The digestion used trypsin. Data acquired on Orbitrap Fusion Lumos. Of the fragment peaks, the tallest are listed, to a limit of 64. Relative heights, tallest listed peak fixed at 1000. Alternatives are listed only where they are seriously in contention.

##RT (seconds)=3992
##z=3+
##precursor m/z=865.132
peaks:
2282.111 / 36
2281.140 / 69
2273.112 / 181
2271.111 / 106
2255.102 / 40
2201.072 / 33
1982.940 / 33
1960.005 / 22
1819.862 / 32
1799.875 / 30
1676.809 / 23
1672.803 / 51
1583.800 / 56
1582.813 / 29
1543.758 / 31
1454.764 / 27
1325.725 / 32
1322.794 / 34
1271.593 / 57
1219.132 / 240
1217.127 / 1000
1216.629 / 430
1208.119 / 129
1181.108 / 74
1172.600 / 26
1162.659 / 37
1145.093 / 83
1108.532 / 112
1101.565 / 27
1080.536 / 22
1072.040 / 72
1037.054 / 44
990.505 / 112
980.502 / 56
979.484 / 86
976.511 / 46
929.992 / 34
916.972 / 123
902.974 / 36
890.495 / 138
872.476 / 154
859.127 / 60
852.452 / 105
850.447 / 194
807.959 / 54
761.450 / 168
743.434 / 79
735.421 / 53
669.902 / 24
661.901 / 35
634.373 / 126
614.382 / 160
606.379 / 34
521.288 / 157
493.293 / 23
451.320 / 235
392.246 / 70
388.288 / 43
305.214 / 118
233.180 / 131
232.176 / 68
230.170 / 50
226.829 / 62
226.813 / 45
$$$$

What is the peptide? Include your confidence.
(tmtpro)-SEITDEEYK(tmtpro)EFYK(tmtpro)
Assignment confidence: 99%

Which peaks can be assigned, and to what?
451.320	y1
850.447	b5
761.450	y3
614.382	y2
521.288	b2
872.476	y8++
890.495	y4
634.373	b3
916.972	b10++
305.214	whole tag
990.505	b11++
1108.532	b7
852.452	b9++
979.484	b6
743.434	y6++
1072.040	b12++
392.246	b1
859.127	parent-H2O+++
1271.593	b8
807.959	y7++
735.421	b4
1037.054	y11++
661.901	y5++
1322.794	y5
929.992	y9++
606.379	a3
493.293	a2
1960.005	y10
1080.536	a7

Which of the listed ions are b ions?
b1, b2, b3, b4, b5, b6, b7, b8, b9, b10, b11 and b12.

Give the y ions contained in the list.
y1, y2, y3, y4, y5, y6, y7, y8, y9, y10 and y11.